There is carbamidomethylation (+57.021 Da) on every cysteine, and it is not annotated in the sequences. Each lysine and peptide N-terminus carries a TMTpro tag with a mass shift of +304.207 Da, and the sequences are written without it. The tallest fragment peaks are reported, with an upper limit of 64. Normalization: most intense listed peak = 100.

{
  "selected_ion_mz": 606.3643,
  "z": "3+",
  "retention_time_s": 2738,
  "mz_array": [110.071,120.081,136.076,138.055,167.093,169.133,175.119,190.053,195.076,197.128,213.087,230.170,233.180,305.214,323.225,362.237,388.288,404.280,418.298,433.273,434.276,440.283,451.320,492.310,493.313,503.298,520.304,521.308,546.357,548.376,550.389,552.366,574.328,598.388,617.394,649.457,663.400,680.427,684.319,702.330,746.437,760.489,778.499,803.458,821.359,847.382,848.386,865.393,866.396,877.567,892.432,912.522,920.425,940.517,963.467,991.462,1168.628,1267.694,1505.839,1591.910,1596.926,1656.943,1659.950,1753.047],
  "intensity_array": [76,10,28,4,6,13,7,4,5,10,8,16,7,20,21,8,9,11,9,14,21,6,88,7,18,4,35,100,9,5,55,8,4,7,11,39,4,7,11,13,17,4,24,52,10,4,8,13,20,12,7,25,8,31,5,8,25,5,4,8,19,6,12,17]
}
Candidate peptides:
#1 VAAAEGHVEVVK | 99%
Mods: only the fixed ones
Precursor error: +0.4 ppm
Backbone bonds with an ion: 10 of 11
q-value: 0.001
Species: Rattus norvegicus
Measured neutral mass: 1816.071 Da
Peptide ends: one end was not made by the enzyme
Order not shown by the fragments: none
Marked peaks:
y1+: 451.320
H immonium: 110.071
y2+: 550.389
b6+: 803.458
y3+: 649.457
b7+: 940.517
a7+: 912.522
b9+: 1168.628
y4+: 778.499
cleaved tag: 305.214
b5+: 746.437
y5+: 877.567
b1+: 404.280
b4+: 617.394
b3+: 546.357
b10+: 1267.694
y4-H2O+: 760.489

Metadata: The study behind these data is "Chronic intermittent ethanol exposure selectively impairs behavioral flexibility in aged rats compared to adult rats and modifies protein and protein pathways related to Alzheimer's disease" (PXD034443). This one is from Rattus norvegicus. Recorded for this sample: material: hippocampus; time: young adult (8 weeks old at start); tmt mix: ethanol gavage and water gavage rats; fraction: 22. Proteolysis was carried out with trypsin. Mass spectrometer: Q Exactive HF.